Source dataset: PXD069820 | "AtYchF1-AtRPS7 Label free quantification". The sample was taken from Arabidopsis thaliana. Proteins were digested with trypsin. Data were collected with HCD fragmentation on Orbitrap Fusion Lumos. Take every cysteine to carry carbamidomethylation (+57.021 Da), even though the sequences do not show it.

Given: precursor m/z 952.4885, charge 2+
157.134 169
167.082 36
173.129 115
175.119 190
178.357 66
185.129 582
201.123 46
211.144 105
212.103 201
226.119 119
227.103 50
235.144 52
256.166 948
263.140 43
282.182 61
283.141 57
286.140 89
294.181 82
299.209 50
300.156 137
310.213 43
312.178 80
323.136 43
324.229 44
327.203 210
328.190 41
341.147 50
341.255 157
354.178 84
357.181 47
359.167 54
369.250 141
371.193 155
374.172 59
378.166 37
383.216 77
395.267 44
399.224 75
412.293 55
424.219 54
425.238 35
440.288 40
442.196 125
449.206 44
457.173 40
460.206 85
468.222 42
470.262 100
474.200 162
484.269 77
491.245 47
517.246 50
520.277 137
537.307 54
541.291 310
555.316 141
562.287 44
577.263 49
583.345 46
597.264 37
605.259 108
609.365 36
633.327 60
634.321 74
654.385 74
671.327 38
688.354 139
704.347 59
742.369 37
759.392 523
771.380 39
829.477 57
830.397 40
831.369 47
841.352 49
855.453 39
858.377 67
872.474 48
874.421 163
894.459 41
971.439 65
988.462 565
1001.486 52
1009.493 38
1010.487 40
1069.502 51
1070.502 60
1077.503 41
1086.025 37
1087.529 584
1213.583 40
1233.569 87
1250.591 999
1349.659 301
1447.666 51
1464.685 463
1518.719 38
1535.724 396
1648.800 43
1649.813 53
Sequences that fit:
  LAALADVYVNDAFGTAHR (secure)
Chemical formula: C85H130N24O26
Monoisotopic mass: 1902.9588 Da
Matched intensity: 70%
Cleavages seen: 16 of 17
Observed mass: 1902.962 Da
Assigned peaks: y1 (175.119), y2 (312.178), y3 (383.216), y4 (484.269), y5 (541.291), y6 (688.354), y7 (759.392), y8 (874.421), y9 (988.462), y10 (1087.529), y11 (1250.591), y12 (1349.659), y13 (1464.685), y14 (1535.724), y15 (1648.800), b2 (185.129), b3 (256.166), b4 (369.250), b5 (440.288), b6 (555.316), b7 (654.385), y6-NH3 (671.327), y7-NH3 (742.369), y9-NH3 (971.439), y10-NH3 (1070.502), y11-NH3 (1233.569), y13-NH3 (1447.666), b6-H2O (537.307), a2 (157.134), a4 (341.255), a5 (412.293), int. VY-CO (235.144), int. VY (263.140), int. ADV (286.140), int. LAD (300.156), int. AALA (327.203), int. ALAD (371.193), int. DVY (378.166), int. LADV (399.224), int. ADVY (449.206), y15 13C (1649.813)